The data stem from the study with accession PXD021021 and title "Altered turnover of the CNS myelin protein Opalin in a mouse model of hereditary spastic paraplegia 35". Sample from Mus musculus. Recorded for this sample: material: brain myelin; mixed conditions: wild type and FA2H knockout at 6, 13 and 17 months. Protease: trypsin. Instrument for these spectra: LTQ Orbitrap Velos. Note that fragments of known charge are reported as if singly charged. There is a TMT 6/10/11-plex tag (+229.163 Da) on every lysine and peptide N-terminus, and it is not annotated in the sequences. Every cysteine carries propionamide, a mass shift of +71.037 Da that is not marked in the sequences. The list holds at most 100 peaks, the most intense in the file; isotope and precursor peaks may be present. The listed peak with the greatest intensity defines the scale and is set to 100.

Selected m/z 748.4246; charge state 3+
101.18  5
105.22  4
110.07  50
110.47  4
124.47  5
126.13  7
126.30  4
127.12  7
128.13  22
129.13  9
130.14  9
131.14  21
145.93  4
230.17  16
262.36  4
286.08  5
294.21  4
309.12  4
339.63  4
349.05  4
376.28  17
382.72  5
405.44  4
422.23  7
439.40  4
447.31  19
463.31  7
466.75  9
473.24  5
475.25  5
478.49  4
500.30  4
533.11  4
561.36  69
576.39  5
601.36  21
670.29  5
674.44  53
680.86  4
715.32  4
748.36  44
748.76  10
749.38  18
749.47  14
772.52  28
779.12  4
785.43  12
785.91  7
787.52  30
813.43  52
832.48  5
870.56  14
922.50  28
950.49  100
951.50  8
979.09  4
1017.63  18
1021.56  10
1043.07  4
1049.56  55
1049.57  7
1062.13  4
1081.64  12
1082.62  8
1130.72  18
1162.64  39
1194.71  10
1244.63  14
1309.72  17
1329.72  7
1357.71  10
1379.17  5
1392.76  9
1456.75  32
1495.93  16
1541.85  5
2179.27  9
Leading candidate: AQATPDHVLFM(+15.99)LLNAK
Confidence: high
Mods: oxidation on M11
Chemical formula: C96[13C]8H169N23[15N]2O27S
Calculated mass: 2242.2550 Da
Share of listed intensity explained: 67%
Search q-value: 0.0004
Protein match: Disco-interacting protein 2 homolog B (Dip2b, Q3UH60)
Location: 997-1012
Organism: Mus musculus
Order not fixed by the main ion series: A1-A3, P5-D6
Fragment ions: 376.28 (y1), 447.31 (y2), 561.36 (y3), 674.44 (y4), 787.52 (y5), 1081.64 (y7), 1194.71 (y8), 500.30 (b3), 601.36 (b4), 813.43 (b6), 950.49 (b7), 1049.56 (b8), 1162.64 (b9), 1309.72 (b10), 1456.75 (b11), 870.56 (y6-CH4SO), 1017.63 (y7-CH4SO), 466.75 (b7-H2O^2), 922.50 (a7), 1021.56 (a8), 110.07 (imm H), 230.17 (intact tag), 126.13 (tag reporter), 127.12 (tag reporter), 128.13 (tag reporter), 129.13 (tag reporter), 130.14 (tag reporter), 131.14 (tag reporter), 951.50 (b7 isotope)